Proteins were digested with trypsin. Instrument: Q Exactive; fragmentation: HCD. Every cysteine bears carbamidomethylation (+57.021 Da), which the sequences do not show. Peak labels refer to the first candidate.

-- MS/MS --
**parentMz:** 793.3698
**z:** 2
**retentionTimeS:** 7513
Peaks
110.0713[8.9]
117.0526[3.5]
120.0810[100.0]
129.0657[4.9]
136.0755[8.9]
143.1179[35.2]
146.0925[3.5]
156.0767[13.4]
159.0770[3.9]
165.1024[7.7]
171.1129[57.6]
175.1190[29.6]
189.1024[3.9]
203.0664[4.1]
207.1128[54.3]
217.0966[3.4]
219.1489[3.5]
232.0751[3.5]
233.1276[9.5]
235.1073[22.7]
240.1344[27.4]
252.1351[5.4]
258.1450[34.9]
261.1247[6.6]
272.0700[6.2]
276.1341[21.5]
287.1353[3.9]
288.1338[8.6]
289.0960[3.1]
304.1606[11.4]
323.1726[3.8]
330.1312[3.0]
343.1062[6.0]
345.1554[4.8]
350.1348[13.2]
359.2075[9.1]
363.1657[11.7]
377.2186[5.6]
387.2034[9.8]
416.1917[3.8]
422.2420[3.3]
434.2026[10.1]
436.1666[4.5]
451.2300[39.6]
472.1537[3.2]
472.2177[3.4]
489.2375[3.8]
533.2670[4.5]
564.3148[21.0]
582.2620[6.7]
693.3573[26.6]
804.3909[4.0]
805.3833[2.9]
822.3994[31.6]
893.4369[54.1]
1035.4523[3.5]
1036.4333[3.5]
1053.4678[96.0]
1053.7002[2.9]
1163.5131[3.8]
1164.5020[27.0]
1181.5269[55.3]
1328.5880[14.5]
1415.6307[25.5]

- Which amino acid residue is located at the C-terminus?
  The residue is arginine (R).

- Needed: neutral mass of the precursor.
  A neutral mass of 1584.725 Da follows from (m/z − 1.00728) × 2.

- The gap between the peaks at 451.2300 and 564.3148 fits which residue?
  With a residue mass of 113.0841, leucine or isoleucine (L/I) matches the gap of 113.0848.

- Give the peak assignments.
  120.0810 → imm(F)
143.1179 → a2
159.0770 → internal AS
171.1129 → b2
175.1190 → y1
207.1128 → internal SF-28
217.0966 → internal SF-18
232.0751 → internal CA
235.1073 → internal SF
240.1344 → b3-18
258.1450 → b3
276.1341 → internal FQ
287.1353 → y2-17
289.0960 → internal QC
304.1606 → y2
330.1312 → internal AEE
345.1554 → internal SFQ-18
363.1657 → internal SFQ
387.2034 → b4-18
434.2026 → y3-17
436.1666 → internal FQC
451.2300 → y3
533.2670 → b5
564.3148 → y4
582.2620 → y9-18^2
693.3573 → y5
804.3909 → y6-18
822.3994 → y6
893.4369 → y7
1035.4523 → y8-18
1036.4333 → y8-17
1053.4678 → y8
1163.5131 → y9-18
1164.5020 → y9-17
1181.5269 → y9
1328.5880 → y10
1415.6307 → y11

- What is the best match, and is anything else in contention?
  - VASFQCAEEIFER (99%)

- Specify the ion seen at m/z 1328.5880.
  That's y10 at m/z 1328.5880, in other words the last 10 residues (FQCAEEIFER), charge 1+.

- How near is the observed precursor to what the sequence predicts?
  A theoretical m/z of 793.3694 puts the error at +0.5 ppm.